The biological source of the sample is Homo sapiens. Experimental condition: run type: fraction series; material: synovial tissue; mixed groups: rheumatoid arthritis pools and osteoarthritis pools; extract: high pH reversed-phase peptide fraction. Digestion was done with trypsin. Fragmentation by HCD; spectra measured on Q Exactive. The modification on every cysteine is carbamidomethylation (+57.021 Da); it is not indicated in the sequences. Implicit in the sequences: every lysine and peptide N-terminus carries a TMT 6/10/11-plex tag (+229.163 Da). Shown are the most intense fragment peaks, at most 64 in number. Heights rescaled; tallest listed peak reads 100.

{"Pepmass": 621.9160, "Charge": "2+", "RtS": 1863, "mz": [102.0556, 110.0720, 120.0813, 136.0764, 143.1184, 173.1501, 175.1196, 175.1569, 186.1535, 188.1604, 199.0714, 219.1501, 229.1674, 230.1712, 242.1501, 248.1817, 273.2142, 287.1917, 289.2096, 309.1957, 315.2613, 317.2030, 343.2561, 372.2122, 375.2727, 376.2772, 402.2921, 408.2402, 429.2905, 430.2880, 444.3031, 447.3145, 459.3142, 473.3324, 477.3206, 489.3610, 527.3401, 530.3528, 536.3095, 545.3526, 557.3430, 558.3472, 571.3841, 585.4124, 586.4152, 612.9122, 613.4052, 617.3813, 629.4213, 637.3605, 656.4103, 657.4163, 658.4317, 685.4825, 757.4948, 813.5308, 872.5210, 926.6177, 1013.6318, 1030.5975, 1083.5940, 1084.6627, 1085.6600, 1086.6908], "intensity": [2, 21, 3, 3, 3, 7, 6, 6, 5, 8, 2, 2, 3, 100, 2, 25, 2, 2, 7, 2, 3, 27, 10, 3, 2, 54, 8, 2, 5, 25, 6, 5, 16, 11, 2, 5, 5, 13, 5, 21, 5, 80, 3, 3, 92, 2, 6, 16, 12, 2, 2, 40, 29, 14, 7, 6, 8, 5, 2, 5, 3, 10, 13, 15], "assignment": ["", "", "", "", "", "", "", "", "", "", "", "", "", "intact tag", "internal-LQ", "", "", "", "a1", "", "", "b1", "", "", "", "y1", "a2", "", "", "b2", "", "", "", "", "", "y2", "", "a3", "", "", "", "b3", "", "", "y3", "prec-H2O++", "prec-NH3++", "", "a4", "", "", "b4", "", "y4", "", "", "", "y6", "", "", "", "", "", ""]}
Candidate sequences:
- SLQVPLK	99%
Mods: only the fixed ones
Explained intensity: 60%
Cleavages seen: 6 of 6
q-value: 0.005
Neutral mass: 1241.817 Da
Residues the ladder does not order: none